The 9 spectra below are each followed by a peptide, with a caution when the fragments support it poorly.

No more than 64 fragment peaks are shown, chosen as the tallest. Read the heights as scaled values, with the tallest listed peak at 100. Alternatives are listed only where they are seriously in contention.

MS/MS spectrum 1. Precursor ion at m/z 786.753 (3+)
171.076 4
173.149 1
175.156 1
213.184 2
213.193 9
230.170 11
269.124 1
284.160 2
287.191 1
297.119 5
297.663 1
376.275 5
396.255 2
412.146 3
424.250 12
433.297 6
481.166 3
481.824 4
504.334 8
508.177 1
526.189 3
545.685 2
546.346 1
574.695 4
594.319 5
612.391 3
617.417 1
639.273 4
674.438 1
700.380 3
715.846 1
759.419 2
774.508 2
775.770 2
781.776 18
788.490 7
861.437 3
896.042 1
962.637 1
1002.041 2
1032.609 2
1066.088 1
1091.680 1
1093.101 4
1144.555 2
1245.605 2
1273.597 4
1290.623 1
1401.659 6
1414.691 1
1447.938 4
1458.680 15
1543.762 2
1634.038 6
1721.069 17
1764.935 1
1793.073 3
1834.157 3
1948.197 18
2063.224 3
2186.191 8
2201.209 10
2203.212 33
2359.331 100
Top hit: (tmt)-GHP(ox)GPP(ox)GP(ox)P(ox)GEQGLP(ox)GLAGK(tmt) (likely, 65%)
Identified fragments:
ion	m/z
cleaved tag	230.17
b1	287.19
b4 2+	297.66
y1	376.28
a2	396.26
b2	424.25
y2	433.30
y3	504.33
b4	594.32
y4	617.42
y5	674.44
b7	861.44
b10	1144.56
a11	1245.61
b11	1273.60
b12	1401.66
b13	1458.68
y16	1764.94

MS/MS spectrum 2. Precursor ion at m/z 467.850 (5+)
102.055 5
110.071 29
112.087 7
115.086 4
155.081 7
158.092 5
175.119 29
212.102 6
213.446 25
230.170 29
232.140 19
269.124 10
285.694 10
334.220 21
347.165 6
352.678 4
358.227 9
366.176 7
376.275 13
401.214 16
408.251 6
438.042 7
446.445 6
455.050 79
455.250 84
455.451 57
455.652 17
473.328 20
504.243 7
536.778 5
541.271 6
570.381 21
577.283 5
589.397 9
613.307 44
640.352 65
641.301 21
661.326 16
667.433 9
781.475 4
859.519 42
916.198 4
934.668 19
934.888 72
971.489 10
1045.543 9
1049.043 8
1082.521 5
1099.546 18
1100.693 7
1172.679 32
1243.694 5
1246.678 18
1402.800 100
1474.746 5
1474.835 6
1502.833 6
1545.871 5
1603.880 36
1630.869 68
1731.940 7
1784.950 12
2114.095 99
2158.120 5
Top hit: no peptide assigned

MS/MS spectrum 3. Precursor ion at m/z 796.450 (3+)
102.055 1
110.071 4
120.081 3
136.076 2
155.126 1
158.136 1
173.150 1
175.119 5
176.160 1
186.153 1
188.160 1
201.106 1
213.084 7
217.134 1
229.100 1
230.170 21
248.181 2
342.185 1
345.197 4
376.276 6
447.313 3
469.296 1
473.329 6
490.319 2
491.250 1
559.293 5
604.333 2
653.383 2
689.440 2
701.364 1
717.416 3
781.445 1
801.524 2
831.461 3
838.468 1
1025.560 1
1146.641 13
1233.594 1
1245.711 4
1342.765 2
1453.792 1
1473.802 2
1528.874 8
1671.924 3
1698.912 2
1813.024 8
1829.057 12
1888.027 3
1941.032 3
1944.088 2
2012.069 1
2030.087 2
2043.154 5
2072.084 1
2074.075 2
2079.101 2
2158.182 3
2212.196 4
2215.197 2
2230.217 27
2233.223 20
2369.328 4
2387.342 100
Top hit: (tmt)-DVDAAYLNK(tmt)VELEAK(tmt) plus a sodium ion in place of a proton (+21.982 Da), site not determined (toss-up, 40%)
Identified fragments:
ion	m/z
imm. E	102.06
imm. Y	136.08
cleaved tag	230.17
b1	345.20
y1	376.28
y2	447.31
b3	559.29
y4	689.44
b5	701.36
b11	1698.91
y12	1829.06
b13	1941.03
y13	1944.09
b14	2012.07
y14	2043.15
precursor	2387.34

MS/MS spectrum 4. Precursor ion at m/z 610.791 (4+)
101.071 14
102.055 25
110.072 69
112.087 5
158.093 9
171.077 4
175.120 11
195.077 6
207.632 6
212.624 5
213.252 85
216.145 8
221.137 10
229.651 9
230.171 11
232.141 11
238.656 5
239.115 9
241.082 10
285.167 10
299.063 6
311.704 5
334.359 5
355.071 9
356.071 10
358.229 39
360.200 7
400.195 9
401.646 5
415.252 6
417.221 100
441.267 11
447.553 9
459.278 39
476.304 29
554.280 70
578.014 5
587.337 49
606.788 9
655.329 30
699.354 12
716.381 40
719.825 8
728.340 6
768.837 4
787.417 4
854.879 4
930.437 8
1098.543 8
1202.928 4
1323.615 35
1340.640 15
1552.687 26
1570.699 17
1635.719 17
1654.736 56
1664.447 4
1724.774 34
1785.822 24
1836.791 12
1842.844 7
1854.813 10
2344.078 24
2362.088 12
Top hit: none found

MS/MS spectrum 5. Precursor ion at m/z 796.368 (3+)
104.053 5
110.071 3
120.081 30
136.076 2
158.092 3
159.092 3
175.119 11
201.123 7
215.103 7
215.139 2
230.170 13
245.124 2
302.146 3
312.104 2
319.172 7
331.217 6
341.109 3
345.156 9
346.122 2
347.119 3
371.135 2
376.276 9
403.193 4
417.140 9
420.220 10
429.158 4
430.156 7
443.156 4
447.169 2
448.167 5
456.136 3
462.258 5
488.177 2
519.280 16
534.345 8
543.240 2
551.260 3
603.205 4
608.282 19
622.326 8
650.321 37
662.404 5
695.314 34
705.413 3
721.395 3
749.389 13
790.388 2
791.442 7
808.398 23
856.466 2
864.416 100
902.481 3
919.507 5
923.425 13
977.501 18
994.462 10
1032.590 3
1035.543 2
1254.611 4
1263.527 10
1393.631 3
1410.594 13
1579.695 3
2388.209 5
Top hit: (tmt)-TMGMVDIFN(-nh3)GDADLSGMTGSR (likely, 70%)
Identified fragments:
ion	m/z
imm. M	104.05
imm. F	120.08
y1-NH3	158.09
y1	175.12
internal LS	201.12
internal VD	215.10
cleaved tag	230.17
y2-NH3	245.12
y3-NH3	302.15
y3	319.17
b1	331.22
internal N(-nh3)GDA	341.11
y4-NH3	403.19
internal FN(-nh3)GD	417.14
y4	420.22
b2	462.26
b3	519.28
y5	551.26
y6	608.28
a4	622.33
b4	650.32
y7	695.31
a5	721.40
b5	749.39
y8-H2O	790.39
y8	808.40
b6	864.42
y9	923.43
b7	977.50
y10	994.46
y13	1263.53
b11	1393.63
y14	1410.59
b13	1579.70

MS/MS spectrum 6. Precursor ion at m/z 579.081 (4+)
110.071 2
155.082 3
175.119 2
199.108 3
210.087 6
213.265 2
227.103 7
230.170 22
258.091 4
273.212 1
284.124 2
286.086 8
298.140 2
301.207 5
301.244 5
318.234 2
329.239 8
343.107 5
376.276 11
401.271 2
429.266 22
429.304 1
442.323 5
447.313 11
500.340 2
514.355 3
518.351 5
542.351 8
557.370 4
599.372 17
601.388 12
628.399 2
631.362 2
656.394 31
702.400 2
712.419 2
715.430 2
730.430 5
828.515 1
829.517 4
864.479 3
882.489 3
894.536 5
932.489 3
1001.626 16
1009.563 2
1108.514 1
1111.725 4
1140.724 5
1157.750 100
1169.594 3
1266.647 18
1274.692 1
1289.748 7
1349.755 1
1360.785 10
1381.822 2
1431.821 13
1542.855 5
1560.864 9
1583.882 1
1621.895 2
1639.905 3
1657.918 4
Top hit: (tmt)-AQLGGPEAAK(tmt)SDET(-h2o)AAK(tmt) (very likely, 85%)
Identified fragments:
ion	m/z
internal GP	155.08
internal PE-CO	199.11
internal PE	227.10
cleaved tag	230.17
a1	273.21
internal GPE	284.12
internal PEA	298.14
b1	301.21
y1	376.28
a2	401.27
b2	429.27
y2-H2O	429.30
y2	447.31
y3-H2O	500.34
a3	514.36
y3	518.35
b3	542.35
b4	599.37
y4	601.39
a5	628.40
internal AK(tmt)SD	631.36
b5	656.39
y5-H2O	712.42
y5	730.43
b7-H2O	864.48
b7	882.49
y7	932.49
y8	1289.75
y9	1360.79
b10	1381.82
y10	1431.82
y11-H2O	1542.86
y11	1560.86
b12	1583.88
y12-H2O	1639.91
y12	1657.92

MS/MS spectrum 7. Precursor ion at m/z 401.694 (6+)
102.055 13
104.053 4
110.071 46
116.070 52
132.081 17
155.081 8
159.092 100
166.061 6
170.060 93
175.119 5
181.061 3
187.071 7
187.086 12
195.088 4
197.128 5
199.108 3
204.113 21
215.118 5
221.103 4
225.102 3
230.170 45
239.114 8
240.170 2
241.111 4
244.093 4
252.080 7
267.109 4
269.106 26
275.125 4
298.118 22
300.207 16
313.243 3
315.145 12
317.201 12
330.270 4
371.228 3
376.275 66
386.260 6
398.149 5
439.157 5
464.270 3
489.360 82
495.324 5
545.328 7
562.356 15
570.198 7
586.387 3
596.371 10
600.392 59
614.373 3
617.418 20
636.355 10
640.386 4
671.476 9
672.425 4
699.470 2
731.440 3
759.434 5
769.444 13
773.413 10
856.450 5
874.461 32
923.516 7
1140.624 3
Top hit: MHEGDEGPGHHHK(tmt)PGLGEGTP (toss-up, 60%)
Identified fragments:
ion	m/z
imm. E	102.06
imm. M	104.05
imm. H	110.07
y1	116.07
y2-H2O	199.11
cleaved tag	230.17
a2	241.11
b2	269.11
b3	398.15
b5	570.20

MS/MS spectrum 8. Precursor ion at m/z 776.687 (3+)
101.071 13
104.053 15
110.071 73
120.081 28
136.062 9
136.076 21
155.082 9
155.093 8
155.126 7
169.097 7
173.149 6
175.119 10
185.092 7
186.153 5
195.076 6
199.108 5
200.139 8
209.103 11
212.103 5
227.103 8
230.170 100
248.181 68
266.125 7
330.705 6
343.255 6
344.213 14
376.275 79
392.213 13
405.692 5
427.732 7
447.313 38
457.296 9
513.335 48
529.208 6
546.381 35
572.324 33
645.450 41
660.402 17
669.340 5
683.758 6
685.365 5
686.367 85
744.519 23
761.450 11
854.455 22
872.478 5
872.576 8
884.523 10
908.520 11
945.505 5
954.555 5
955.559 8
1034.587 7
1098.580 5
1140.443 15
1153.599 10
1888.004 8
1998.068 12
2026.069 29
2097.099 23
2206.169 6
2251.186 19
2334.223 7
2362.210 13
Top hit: PSQM(ox)EHAMETMMFTFHK(tmt) (likely, 65%) / PSQMEHAM(ox)ETMMFTFHK(tmt) (long shot, 20%)
Too few site-determining ions to place the modification firmly.
Identified fragments (top candidate):
ion	m/z
imm. Q	101.07
imm. M	104.05
imm. H	110.07
imm. F	120.08
b2	185.09
cleaved tag	230.17
y3 2+	330.71
y1	376.28
y2	513.34
b9 2+	529.21
y3	660.40
y4	761.45
y5	908.52
b10-H2O	1140.44

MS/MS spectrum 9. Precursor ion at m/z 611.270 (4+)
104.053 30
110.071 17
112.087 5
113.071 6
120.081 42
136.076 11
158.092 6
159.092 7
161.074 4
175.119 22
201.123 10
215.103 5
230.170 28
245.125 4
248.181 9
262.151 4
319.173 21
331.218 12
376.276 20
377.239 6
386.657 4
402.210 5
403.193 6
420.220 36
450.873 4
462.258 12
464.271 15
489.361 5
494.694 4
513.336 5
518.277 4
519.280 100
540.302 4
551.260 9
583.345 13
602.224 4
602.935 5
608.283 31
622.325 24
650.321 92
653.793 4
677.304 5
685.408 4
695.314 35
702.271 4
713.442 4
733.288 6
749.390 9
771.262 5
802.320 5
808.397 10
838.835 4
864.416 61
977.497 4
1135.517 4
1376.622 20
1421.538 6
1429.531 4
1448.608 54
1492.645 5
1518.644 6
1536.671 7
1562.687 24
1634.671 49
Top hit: (tmt)-TMGMVDIFNGDADLSGMTGSR, carrying a calcium ion in place of two protons (+37.947 Da) at an undetermined site (very likely, 90%)
Identified fragments:
ion	m/z
imm. M	104.05
imm. R-NH3	112.09
imm. F	120.08
y1-NH3	158.09
y1	175.12
internal LS	201.12
internal VD	215.10
cleaved tag	230.17
y2-NH3	245.13
y2	262.15
y3	319.17
b1	331.22
y4-H2O	402.21
y4-NH3	403.19
y4	420.22
b2	462.26
b3	519.28
y5	551.26
y6	608.28
a4	622.33
b4	650.32
y7-H2O	677.30
y7	695.31
y14 2+	733.29
b5	749.39
y8	808.40
y16-NH3 2+	838.84
b6	864.42
b7	977.50
b11	1448.61
b13	1634.67

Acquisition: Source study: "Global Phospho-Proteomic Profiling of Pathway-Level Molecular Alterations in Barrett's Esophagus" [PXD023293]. This sample is of Homo sapiens origin. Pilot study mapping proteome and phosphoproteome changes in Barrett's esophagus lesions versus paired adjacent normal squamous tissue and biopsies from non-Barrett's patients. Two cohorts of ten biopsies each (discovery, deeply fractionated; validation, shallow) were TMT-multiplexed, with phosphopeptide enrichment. The proteins were cleaved with trypsin. Acquisition was done on Q Exactive HF-X. Note that fragments of known charge are reported as if singly charged.